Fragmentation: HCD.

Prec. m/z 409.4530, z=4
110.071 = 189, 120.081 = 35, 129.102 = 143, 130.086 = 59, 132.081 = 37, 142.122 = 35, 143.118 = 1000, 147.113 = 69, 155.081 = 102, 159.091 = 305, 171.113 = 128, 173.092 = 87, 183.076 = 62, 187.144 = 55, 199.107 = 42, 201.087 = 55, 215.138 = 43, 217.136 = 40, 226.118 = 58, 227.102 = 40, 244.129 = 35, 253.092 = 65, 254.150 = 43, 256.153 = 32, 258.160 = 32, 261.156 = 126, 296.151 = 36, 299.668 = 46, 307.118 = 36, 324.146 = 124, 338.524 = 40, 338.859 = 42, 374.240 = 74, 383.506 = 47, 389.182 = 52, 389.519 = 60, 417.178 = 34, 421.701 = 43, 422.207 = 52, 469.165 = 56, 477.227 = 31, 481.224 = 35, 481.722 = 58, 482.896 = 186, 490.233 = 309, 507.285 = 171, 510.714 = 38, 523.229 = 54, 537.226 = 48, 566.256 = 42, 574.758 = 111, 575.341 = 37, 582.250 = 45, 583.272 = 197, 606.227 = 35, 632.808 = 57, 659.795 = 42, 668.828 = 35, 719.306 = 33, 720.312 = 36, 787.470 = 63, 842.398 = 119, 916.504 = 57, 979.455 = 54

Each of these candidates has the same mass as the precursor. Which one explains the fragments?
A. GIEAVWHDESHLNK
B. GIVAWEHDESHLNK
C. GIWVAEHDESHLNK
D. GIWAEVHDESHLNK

A - GIEAVWHDESHLNK. Matched b and y ions per candidate: 14 for A, 10 for B, 10 for C and 10 for D.

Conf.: confident
Labelled peaks:
- 147.113: y1
- 261.156: y2
- 374.240: y3
- 256.153: y4++
- 299.668: y5++
- 842.398: y7
- 421.701: y7++
- 979.455: y8
- 490.233: y8++
- 583.272: y9++
- 389.182: y9+++
- 632.808: y10++
- 422.207: y10+++
- 171.113: b2
- 129.102: y1-H2O
- 130.086: y1-NH3
- 244.129: y2-NH3
- 481.224: y8-H2O++
- 481.722: y8-NH3++
- 574.758: y9-NH3++
- 143.118: a2
- 173.092: int(EA-CO)
- 183.076: int(EA-H2O)
- 201.087: int(EA)
- 253.092: int(HD)
- 296.151: int(WH-CO)
- 324.146: int(WH)
- 469.165: int(HDES)
- 110.071: imm. H
- 159.091: imm. W
- 389.519: y9+++ 13C